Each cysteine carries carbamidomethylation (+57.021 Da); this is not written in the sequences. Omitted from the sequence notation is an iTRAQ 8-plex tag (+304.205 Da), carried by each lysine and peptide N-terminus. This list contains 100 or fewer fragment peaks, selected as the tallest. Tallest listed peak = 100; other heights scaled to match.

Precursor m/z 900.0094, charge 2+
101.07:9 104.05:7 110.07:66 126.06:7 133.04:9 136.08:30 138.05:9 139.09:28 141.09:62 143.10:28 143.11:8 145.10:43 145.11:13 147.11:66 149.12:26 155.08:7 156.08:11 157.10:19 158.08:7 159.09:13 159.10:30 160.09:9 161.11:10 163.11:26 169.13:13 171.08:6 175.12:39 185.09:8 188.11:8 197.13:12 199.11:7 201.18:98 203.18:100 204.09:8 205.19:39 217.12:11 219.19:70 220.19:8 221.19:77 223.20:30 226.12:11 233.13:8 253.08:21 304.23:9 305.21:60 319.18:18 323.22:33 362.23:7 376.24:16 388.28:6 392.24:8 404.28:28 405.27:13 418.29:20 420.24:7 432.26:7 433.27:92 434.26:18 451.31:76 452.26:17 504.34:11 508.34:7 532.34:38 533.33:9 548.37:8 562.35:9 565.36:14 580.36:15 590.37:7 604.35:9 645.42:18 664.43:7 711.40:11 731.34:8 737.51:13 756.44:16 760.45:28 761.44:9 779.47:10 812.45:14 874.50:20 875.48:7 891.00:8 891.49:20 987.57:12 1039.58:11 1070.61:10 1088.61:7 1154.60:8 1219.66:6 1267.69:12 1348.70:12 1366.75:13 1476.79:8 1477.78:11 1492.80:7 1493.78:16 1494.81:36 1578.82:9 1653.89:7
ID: QVLDNLTMEK
Confidence in the match: almost certain, 99%
Competing matches: n/a
Mods: only the fixed ones | Formula: C64[13C]14H135N19[15N]2O24S | Precursor error: -4.3 ppm | Matched intensity: 23% | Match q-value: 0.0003 | From protein: Keratin, type I cytoskeletal 9 (KRT9, P35527) | Residues: 262-271 | Organism: Homo sapiens | Neutral mass: 1798.004 Da | Residues whose order the peaks leave open: none
Identified fragments: 101.07 -> Q immonium, 104.05 -> M immonium, 405.27 -> a1+, 433.27 -> b1+, 451.31 -> y1+, 504.34 -> a2+, 532.34 -> b2+, 562.35 -> y2-H2O+, 580.36 -> y2+, 645.42 -> b3+, 711.40 -> y3+, 760.45 -> b4+, 812.45 -> y4+, 874.50 -> b5+, 891.00 -> prec-H2O++, 891.49 -> prec-NH3++, 987.57 -> b6+, 1039.58 -> y6+, 1070.61 -> b7-H2O+, 1088.61 -> b7+, 1154.60 -> y7+, 1219.66 -> b8+, 1267.69 -> y8+, 1348.70 -> b9+, 1366.75 -> y9+

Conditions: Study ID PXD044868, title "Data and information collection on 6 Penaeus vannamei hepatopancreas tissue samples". The sample comes from Penaeus vannamei. Cleaved with trypsin. Spectrometer: Q Exactive HF.